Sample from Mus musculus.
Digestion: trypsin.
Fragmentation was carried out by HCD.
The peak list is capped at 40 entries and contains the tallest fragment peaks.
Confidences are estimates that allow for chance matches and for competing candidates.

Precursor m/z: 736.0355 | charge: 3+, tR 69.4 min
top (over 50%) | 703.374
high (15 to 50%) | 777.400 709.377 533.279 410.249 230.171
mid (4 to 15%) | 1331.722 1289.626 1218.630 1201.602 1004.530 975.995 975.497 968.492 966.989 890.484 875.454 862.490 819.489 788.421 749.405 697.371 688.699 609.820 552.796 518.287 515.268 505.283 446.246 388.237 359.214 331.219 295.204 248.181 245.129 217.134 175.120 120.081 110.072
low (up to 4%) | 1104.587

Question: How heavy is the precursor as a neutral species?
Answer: That works out to 2205.085 Da: (m/z − 1.00728) × 3.

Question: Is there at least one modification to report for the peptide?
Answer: Yes. Modification entry: a TMT 6/10/11-plex tag on the N-terminus, phosphorylation on S8 and a TMT 6/10/11-plex tag on K13.

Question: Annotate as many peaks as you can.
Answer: y1 at 175.120, y3²⁺ at 295.204, y5 at 819.489, y5²⁺ at 410.249, y7²⁺ at 518.287, b1 at 359.214, b2 at 446.246, b3 at 533.279, b5 at 777.400, b6 at 890.484, b7 at 1004.530, y8-H3PO4 at 1104.587, y8-H3PO4²⁺ at 552.796, y9-H3PO4 at 1218.630, y9-H3PO4²⁺ at 609.820, y10-H3PO4 at 1331.722, y12-H3PO4²⁺ at 788.421, y14-H3PO4²⁺ at 875.454, b3-H2O at 515.268, b10-H3PO4 at 1289.626, a1 at 331.219, a3 at 505.283, a5 at 749.405, a6 at 862.490, prec-H3PO4³⁺ at 703.374, internal PF-CO at 217.134, internal PF at 245.129, imm F at 120.081, whole tag at 230.171

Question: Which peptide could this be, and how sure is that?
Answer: (tmt)-ESSPFINS(ph)TDTEK(tmt)GR
Estimated confidence: good, 90%
Other candidates: (tmt)-ESSPFINST(ph)DTEK(tmt)GR [speculative, 10%]
Same sequence; the site is what is uncertain.

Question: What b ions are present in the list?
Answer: b1, b2, b3, b5, b6 and b7.